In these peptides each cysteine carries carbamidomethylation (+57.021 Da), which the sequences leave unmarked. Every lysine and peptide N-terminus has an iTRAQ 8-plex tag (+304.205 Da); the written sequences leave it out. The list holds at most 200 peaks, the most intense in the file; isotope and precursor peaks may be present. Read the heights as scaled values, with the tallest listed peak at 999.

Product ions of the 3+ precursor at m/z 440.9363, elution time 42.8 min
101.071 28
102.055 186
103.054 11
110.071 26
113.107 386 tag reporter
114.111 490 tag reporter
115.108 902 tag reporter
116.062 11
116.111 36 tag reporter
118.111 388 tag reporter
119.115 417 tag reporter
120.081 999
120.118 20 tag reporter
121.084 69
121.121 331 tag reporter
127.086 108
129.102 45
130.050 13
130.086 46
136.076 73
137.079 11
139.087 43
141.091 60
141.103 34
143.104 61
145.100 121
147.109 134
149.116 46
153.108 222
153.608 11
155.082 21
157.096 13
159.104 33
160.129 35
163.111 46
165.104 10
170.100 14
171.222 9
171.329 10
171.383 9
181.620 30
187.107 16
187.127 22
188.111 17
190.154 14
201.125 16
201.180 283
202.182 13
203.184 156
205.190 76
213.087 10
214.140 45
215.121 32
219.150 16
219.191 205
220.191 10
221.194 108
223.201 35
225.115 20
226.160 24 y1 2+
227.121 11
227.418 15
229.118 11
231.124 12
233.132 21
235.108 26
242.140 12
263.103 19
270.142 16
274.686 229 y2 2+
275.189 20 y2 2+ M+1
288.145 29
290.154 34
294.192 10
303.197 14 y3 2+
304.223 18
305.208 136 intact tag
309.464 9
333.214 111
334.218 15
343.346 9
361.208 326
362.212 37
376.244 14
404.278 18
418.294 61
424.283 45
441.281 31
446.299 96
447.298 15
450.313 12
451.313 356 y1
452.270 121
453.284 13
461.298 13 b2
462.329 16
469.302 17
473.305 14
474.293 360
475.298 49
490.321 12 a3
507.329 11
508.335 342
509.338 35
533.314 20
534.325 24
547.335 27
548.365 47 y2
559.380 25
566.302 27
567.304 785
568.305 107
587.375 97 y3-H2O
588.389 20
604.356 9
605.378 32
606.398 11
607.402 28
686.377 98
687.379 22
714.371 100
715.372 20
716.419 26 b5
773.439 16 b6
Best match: GVGTPGPK
Reliability: 70%
Could also be: other (confidence 30%)
Observed mass: 1319.787 Da

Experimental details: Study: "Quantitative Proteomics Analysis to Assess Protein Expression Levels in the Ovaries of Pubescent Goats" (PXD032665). The sample was taken from Capra hircus. The sample: strain: Anhui white goat; material: ovary; itraq mix: prepubertal and pubertal ovaries. The digesting enzyme was trypsin. The peptides were measured on Q Exactive HF.